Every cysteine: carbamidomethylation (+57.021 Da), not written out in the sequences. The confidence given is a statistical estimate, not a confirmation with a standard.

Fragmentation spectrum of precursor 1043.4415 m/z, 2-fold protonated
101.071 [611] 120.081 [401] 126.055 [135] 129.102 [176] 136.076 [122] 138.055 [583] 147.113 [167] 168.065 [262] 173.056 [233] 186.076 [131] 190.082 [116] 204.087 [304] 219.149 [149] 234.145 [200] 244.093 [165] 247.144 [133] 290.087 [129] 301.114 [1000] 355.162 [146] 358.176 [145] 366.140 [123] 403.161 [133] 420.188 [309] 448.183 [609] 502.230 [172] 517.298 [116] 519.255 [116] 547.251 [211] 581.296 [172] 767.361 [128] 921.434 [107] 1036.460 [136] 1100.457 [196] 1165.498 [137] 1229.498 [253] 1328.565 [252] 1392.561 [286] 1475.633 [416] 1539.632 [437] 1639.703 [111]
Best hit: GDQFVFYEDW[Dioxidation]GETM[Oxidation]VSK [fairly high]
Modifications: dioxidation on W10 and oxidation on M14
Calculated monoisotopic mass: 2084.8673 Da
Precursor error: +0.5 ppm
Share of listed intensity explained: 74%
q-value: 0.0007
Source protein: Acylamino-acid-releasing enzyme (Apeh, Q8R146)
Residues: 203-219
Neutral mass: 2084.868 Da
Residues the ladder does not order: G1-D2, D9-W10, G11-E12, T13-V15
Marked peaks: 147.113 [y1]; 234.145 [y2]; 581.296 [y5]; 767.361 [y7]; 1100.457 [y9]; 1229.498 [y10]; 1392.561 [y11]; 1539.632 [y12]; 173.056 [b2]; 301.114 [b3]; 448.183 [b4]; 547.251 [b5]; 129.102 [y1-H2O]; 517.298 [y5-CH4SO]; 921.434 [y8-CH4SO]; 1036.460 [y9-CH4SO]; 1165.498 [y10-CH4SO]; 1328.565 [y11-CH4SO]; 1475.633 [y12-CH4SO]; 420.188 [a4]; 519.255 [a5]; 219.149 [int. FV-CO]; 244.093 [int. DQ]; 247.144 [int. FV]; 101.071 [imm Q]; 120.081 [imm F]; 136.076 [imm Y]

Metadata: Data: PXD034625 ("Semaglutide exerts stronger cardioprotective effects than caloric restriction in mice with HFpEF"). The sample analysed here came from Mus musculus. The sample: material: blood plasma. Cleaved with trypsin. Fragment ions were generated by HCD.